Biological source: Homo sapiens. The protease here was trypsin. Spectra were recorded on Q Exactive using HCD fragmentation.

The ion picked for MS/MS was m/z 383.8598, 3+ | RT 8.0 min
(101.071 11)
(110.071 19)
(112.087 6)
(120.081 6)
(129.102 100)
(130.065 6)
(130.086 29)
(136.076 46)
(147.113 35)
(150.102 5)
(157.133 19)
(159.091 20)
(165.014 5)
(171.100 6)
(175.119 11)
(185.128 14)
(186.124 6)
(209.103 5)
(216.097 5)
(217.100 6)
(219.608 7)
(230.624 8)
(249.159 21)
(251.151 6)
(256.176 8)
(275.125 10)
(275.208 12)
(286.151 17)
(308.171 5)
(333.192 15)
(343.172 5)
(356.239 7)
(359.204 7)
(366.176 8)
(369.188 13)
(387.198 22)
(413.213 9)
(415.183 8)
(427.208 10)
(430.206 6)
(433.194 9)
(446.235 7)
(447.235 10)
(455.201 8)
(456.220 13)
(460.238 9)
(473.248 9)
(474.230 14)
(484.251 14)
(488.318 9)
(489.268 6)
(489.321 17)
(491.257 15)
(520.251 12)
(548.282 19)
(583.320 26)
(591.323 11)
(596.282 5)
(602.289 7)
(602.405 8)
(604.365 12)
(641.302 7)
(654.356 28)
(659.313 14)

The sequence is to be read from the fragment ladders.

Neutral precursor mass: 1148.558 Da, from m/z 383.8598 at charge 3+.

y-ion ladder, read starting at the C-terminus, from H2O plus a proton (19.018):
y1 147.113: +128.095 = K
y2 333.192: +186.079 = W
y3 447.235: +114.043 = N
y4 548.282: +101.047 = T
Delta mass, final y ion to intact peptide (MH+): 601.28 = a gap, left open

From a start of one proton (1.007), the b ions read from the N-terminal end:
b2 286.151: +285.144 = tentatively E + R, or V + W, order unknown
b3 387.198: +101.047 = T
b4 474.230: +87.032 = S
b5 602.289: +128.059 = Q

Combined: <gap 285.144>TSQTNWK. These steps give only the mass of each gap.

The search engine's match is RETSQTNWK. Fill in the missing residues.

- RE: calculated 285.144, observed 285.144
Its calculated mass is 1148.557 Da, and the precursor gives 1148.558.

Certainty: 0.99
Fragment assignments: 129.10 -> y1-H2O, 147.11 -> y1, 130.09 -> y1-NH3, 387.20 -> b3, 159.09 -> W immonium, 548.28 -> y4, 286.15 -> b2, 333.19 -> y2, 474.23 -> b4, 659.31 -> y5-NH3, 369.19 -> b3-H2O, 456.22 -> b4-H2O, 101.07 -> Q immonium, 447.24 -> y3, 602.29 -> b5, 446.24 -> a4, 359.20 -> a3, 112.09 -> R-NH3 immonium, 430.21 -> y3-NH3